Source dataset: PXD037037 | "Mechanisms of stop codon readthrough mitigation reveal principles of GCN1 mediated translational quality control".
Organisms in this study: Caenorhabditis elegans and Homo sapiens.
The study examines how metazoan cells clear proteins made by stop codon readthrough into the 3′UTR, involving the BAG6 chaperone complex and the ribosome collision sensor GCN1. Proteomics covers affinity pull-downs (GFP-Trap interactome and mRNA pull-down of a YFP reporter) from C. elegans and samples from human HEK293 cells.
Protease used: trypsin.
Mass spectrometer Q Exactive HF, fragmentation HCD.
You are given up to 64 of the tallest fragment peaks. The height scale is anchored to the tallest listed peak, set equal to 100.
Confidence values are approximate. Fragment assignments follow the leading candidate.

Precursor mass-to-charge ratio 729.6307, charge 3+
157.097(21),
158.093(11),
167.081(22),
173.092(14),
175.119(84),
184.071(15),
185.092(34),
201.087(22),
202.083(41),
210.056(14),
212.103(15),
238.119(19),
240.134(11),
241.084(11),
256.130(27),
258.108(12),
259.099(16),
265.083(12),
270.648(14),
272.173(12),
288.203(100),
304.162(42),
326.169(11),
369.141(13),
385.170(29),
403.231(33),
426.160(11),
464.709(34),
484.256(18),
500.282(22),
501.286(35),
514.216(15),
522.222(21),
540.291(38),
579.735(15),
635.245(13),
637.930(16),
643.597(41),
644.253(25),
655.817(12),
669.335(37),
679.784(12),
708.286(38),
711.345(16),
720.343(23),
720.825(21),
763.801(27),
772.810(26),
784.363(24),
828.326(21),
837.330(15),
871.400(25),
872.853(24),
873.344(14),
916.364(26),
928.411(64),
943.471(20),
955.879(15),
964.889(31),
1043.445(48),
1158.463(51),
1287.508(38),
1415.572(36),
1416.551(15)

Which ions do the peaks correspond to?
157.10 -> internal-PS-28, 158.09 -> y(1)-17, 167.08 -> internal-PS-18, 173.09 -> internal-AE-28, 175.12 -> y(1), 184.07 -> internal-SN-18, 185.09 -> internal-PS, 201.09 -> internal-AE, 202.08 -> internal-SN, 212.10 -> internal-NP, 238.12 -> internal-PSA-18, 256.13 -> internal-PSA, 258.11 -> internal-EGA, 259.10 -> b(3), 270.65 -> y(4)^2, 304.16 -> y(2), 326.17 -> y(5)-18^2, 385.17 -> internal-PSAE, 403.23 -> y(3), 426.16 -> b(5)-17, 464.71 -> y(8)^2, 514.22 -> b(6), 522.22 -> y(9)^2, 540.29 -> y(4), 579.74 -> y(10)^2, 635.25 -> y(11)-18^2, 643.60 -> y(18)^3, 644.25 -> y(11)^2, 669.34 -> y(5), 679.78 -> y(12)^2, 708.29 -> y(13)^2, 763.80 -> y(14)-18^2, 772.81 -> y(14)^2, 784.36 -> y(6), 828.33 -> y(15)-18^2, 837.33 -> y(15)^2, 871.40 -> y(7), 872.85 -> y(16)^2, 916.36 -> y(17)^2, 928.41 -> y(8), 955.88 -> y(18)-18^2, 964.89 -> y(18)^2, 1043.45 -> y(9), 1158.46 -> y(10), 1287.51 -> y(11), 1415.57 -> y(13)

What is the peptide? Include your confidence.
GSNPSAEEGAEDDGSDEHVER (high)